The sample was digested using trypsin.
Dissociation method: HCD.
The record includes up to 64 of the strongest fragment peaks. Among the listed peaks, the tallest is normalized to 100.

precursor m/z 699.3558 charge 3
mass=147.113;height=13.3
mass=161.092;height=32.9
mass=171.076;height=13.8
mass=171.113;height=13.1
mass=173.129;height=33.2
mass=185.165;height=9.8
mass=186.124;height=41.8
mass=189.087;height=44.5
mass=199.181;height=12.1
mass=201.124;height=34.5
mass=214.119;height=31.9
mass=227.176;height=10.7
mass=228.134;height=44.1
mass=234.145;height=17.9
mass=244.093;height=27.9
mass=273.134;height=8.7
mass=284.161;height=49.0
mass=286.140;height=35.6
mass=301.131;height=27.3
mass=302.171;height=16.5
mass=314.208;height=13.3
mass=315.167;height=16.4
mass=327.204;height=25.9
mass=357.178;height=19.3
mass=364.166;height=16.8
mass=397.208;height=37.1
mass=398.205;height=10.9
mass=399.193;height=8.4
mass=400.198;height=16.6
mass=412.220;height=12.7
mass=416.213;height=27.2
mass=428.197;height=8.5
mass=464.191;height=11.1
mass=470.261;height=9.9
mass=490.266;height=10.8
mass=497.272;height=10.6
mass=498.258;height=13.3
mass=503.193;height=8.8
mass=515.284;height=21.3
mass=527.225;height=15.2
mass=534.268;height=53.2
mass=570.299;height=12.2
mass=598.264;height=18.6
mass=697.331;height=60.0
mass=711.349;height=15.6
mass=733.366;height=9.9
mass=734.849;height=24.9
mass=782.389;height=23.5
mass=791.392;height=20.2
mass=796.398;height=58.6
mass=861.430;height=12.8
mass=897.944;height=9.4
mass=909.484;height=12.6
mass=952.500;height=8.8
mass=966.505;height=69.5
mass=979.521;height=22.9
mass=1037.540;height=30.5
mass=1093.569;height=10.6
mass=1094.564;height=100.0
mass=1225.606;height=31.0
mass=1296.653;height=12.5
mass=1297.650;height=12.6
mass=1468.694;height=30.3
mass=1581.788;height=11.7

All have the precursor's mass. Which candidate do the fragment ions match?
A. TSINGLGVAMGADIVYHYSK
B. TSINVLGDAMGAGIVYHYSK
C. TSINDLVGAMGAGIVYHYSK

B, sequence TSINVLGDAMGAGIVYHYSK. Counting the matched b and y ions gives 11 for A, 21 for B and 16 for C.

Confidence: 99%
Peaks accounted for: y10 = 1094.564 | y8 = 966.505 | y5 = 697.331 | y6 = 796.398 | y4 = 534.268 | b3-H2O = 284.161 | b2 = 189.087 | internal IN = 228.134 | internal NV-CO = 186.124 | y3 = 397.208 | internal LGD = 286.140 | internal SI = 201.124 | internal SI-CO = 173.129 | a2 = 161.092 | internal NV = 214.119 | y11 = 1225.606 | y9 = 1037.540 | y14 = 1468.694 | internal GDA = 244.093 | internal YH = 301.131 | b4 = 416.213 | internal INV = 327.204 | y14^2 = 734.849 | b5 = 515.284 | y15^2 = 791.392 | internal LGDA = 357.178 | y2 = 234.145 | internal VYH = 400.198 | b3 = 302.171 | internal SIN = 315.167 | b2-H2O = 171.076 | b5-NH3 = 498.258 | y1 = 147.113 | internal LG = 171.113 | y7 = 909.484 | y12 13C = 1297.650 | y12 = 1296.653 | y15 = 1581.788 | internal YHY = 464.191 | b4-H2O = 398.205 | b5-H2O = 497.272 | y17^2 = 897.944 | internal YH-CO = 273.134 | b4-NH3 = 399.193